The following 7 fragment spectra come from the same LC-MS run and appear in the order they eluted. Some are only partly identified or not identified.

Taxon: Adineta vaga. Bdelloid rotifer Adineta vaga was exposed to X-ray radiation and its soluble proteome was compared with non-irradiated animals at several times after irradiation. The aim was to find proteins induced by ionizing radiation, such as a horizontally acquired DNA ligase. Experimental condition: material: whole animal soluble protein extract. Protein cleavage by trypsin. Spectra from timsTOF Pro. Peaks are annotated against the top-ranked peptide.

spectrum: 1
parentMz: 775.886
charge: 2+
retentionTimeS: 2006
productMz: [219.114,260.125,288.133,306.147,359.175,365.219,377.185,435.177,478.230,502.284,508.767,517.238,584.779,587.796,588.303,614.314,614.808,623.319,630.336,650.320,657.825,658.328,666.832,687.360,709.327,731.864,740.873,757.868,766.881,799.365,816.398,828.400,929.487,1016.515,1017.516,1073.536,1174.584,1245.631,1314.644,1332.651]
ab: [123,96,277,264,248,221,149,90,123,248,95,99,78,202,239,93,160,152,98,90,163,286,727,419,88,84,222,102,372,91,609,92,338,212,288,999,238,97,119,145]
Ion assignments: 365.219 is y3; 502.284 is y4; 630.336 is y5; 687.360 is y6; 816.398 is y7; 929.487 is y8; 1016.515 is y9; 508.767 is y9^2; 1073.536 is y10; 1174.584 is y11; 587.796 is y11^2; 1245.631 is y12; 623.319 is y12^2; 1332.651 is y13; 666.832 is y13^2; 219.114 is b2; 306.147 is b3; 377.185 is b4; 478.230 is b5; 799.365 is y7-NH3; 614.314 is y12-H2O^2; 614.808 is y12-NH3^2; 1314.644 is y13-H2O; 657.825 is y13-H2O^2; 658.328 is y13-NH3^2; 731.864 is y14-NH3^2; 288.133 is b3-H2O; 359.175 is b4-H2O; 517.238 is b6-H2O; 584.779 is b12-H2O^2; 766.881 is parent-H2O^2; 260.125 is internal-SAT; 588.303 is y11^2 iso1
Possible sequences:
#1 AFSATGSLEGQHFAK (99%)
Mods: none

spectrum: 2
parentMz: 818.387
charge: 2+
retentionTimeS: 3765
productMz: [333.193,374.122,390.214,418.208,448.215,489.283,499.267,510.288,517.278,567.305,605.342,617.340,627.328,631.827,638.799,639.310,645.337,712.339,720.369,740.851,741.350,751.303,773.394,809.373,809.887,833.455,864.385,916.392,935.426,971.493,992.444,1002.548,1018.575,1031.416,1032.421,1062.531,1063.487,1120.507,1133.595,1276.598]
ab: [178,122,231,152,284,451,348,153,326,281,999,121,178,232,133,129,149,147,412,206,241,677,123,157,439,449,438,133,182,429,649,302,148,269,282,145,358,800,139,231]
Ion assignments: 605.342 is y5; 720.369 is y6; 833.455 is y7; 1018.575 is y9; 1133.595 is y10; 567.305 is y10^2; 631.827 is y11^2; 374.122 is b3; 916.392 is b8; 1031.416 is b9; 809.373 is parent-H2O^2; 1032.421 is b9 iso1
Possible sequences:
#1 C(pyrocam)VMEDGKLDPVAYR (35%)

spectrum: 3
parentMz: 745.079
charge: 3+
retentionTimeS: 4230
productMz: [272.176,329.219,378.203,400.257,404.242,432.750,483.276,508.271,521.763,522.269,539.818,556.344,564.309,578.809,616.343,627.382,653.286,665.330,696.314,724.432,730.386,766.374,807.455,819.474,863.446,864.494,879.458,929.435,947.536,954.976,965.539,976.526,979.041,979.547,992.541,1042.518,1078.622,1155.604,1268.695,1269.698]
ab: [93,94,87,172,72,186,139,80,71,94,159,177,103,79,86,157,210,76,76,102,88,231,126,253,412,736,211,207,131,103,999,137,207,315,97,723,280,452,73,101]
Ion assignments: 400.257 is y4; 556.344 is y6; 627.382 is y7; 724.432 is y8; 404.242 is y9^2; 864.494 is y10; 432.750 is y10^2; 965.539 is y11; 483.276 is y11^2; 1078.622 is y12; 539.818 is y12^2; 807.455 is y17^2; 979.041 is y20^2; 378.203 is b3; 929.435 is b8; 1042.518 is b9; 521.763 is b9^2; 1155.604 is b10; 1268.695 is b11; 947.536 is y11-H2O; 979.547 is y20^2 iso1; 1269.698 is b11 iso1
Possible sequences:
#1 YITLEHGDLILTGT(-h2o)PAGVGPVK (90%)
Mods: dehydration on T14

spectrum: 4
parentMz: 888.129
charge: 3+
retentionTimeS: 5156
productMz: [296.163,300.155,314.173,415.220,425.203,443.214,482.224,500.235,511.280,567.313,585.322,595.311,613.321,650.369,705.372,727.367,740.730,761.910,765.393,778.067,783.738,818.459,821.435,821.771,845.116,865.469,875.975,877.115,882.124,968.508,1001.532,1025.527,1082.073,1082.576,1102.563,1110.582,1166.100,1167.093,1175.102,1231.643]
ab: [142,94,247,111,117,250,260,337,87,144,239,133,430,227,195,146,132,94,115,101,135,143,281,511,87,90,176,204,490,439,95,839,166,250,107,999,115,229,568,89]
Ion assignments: 650.369 is y5; 705.372 is y12^2; 761.910 is y13^2; 818.459 is y14^2; 875.975 is y15^2; 968.508 is y17^2; 1025.527 is y18^2; 1082.073 is y19^2; 1110.582 is y20^2; 1175.102 is y21^2; 783.738 is y21^3; 1231.643 is y22^2; 821.435 is y22^3; 845.116 is y23^3; 314.173 is b3; 443.214 is b4; 500.235 is b5; 613.321 is b6; 727.367 is b7; 1166.100 is y21-H2O^2; 296.163 is b3-H2O; 425.203 is b4-H2O; 482.224 is b5-H2O; 595.311 is b6-H2O; 415.220 is a4; 882.124 is parent-H2O^3; 300.155 is internal-LEG; 821.771 is y22^3 iso1; 1082.576 is y19^2 iso1
Possible sequences:
#1 EALEGINGQDLLGHTLLVDWAFVK + an aluminium ion in place of three protons (+23.958 Da) (site open) (40%)

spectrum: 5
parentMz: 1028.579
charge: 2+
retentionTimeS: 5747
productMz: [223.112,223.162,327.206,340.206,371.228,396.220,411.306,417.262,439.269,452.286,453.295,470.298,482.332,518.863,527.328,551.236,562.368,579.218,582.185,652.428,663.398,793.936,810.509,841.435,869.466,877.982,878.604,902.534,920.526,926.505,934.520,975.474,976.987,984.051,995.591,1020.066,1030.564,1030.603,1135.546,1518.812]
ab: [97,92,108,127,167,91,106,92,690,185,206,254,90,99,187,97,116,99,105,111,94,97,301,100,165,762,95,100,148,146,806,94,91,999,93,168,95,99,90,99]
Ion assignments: 439.269 is y4; 793.936 is y14^2; 371.228 is b4; 470.298 is b5; 810.509 is b8; 1518.812 is b14; 877.982 is b16^2; 934.520 is b17^2; 984.051 is b18^2; 452.286 is b5-H2O; 869.466 is b16-NH3^2; 1020.066 is parent-NH3^2; 327.206 is internal-VLN
Possible sequences:
#1 AVISVLNLLHDDDIVHLVA (90%)
Mods: none

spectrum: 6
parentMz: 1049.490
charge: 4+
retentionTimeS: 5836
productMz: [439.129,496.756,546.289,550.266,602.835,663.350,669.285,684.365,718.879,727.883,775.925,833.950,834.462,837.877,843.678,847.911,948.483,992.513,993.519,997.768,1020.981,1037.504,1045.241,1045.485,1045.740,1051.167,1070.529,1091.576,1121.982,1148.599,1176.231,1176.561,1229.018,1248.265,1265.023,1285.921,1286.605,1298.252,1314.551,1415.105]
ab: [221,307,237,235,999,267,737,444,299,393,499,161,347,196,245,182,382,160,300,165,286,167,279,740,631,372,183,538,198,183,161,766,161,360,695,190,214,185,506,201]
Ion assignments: 837.877 is y14^2; 1121.982 is y19^2; 1265.023 is y22^2; 843.678 is y22^3; 1314.551 is y23^2; 997.768 is y26^3; 1176.231 is y31^3; 669.285 is b6; 992.513 is b9; 1091.576 is b10; 1045.241 is parent-NH3^4; 1045.485 is parent-NH3^4 iso1; 1045.740 is parent-NH3^4 iso2
Possible sequences:
#1 DPQNDVPLLVIYSLVGNDVC(cam)N(deam)GHPDTLDHMTTVEEMR (55%)

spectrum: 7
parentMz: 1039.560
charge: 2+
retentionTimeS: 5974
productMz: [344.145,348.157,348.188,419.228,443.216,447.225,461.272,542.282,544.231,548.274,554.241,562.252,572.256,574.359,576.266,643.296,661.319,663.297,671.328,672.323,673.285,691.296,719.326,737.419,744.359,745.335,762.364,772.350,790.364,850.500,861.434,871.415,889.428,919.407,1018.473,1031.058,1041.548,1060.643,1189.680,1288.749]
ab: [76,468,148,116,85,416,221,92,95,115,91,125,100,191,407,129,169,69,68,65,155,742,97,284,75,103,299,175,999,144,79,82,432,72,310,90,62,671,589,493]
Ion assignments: nothing assigned
Possible sequences: not identified